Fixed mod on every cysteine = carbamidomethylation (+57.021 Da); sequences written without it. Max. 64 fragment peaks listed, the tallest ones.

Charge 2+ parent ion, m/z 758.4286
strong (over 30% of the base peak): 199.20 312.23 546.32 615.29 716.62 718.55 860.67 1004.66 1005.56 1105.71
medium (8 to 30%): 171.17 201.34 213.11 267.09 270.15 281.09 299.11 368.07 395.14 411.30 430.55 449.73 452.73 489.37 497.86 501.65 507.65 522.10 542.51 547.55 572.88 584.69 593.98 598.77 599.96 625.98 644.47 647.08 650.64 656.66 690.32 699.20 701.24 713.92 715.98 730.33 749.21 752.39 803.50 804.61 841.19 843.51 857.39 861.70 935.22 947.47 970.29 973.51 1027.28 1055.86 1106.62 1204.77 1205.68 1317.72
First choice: VVIVTGSGSGIGAATAR
Confidence: very high, 99%
PTMs: none | Elemental formula: C64H114N20O22 | Error: +0.7 ppm | Matched intensity: 44% | Bond coverage: 11 of 16 | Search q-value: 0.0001 | Observed mass: 1514.843 Da
Identified fragments: 489.37 [y5], 546.32 [y6], 716.62 [y8], 803.50 [y9], 860.67 [y10], 947.47 [y11], 1004.66 [y12], 1105.71 [y13], 1204.77 [y14], 1317.72 [y15], 199.20 [b2], 312.23 [b3], 411.30 [b4], 656.66 [b7], 857.39 [b10], 843.51 [y10-17], 171.17 [a2], 804.61 [y9 13C], 861.70 [y10 13C], 1005.56 [y12 13C], 1106.62 [y13 13C], 1205.68 [y14 13C]

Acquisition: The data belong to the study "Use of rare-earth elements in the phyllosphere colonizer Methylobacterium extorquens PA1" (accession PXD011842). Derived from Methylorubrum extorquens PA1. Sample details: strain: PA1; material: bacterial cells. Digestion enzyme: trypsin. Fragmentation was carried out by HCD, with Orbitrap Fusion as the instrument. Expect fragment mass errors of up to 0.5 m/z.